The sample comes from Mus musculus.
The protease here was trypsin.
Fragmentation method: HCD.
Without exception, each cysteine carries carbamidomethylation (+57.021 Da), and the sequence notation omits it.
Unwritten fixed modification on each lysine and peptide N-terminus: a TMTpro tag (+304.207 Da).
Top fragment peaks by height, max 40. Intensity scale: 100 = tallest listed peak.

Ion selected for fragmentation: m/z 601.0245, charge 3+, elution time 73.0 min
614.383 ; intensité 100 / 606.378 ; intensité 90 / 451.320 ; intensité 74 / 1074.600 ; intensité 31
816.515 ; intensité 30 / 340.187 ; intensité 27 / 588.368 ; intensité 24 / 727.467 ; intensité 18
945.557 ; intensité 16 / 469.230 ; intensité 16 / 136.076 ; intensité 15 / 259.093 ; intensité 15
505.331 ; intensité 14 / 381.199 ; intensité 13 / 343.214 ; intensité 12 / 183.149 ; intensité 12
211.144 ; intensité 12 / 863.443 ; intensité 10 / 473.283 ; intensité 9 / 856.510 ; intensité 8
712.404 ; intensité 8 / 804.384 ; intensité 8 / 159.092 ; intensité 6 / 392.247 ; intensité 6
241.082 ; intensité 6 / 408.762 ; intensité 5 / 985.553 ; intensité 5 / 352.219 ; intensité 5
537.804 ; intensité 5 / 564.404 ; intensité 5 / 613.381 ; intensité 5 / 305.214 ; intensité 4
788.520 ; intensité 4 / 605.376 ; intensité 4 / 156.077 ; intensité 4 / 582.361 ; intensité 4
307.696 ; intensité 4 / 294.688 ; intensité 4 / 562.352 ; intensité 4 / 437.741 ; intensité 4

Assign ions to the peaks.
136.076: Imm-Y, 183.149: int(PL-CO), 211.144: int(PL), 241.082: int(EE-H2O), 259.093: int(EE), 305.214: whole tag, 307.696: y_2++, 340.187: int(PLE), 392.247: b_1+, 451.320: y_1+, 469.230: int(PLEE), 505.331: b_2+, 588.368: b_3-H2O+, 606.378: b_3+, 614.383: y_2+, 727.467: y_3+, 788.520: a_5+, 816.515: b_5+, 856.510: y_4+, 945.557: b_6+, 985.553: y_5+, 1074.600: b_7+

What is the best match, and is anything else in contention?
SITPLEELYK
Certainty: 99%

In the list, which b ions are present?
b1, b2, b3, b5, b6 and b7.

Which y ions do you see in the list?
y1, y2, y3, y4 and y5.

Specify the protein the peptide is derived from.
Rab GDP dissociation inhibitor alpha (Gdi1, P50396), residues 45 to 54.

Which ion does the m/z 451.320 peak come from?
The peak at m/z 451.320 is y_1+: the last residue (K), charge 1+.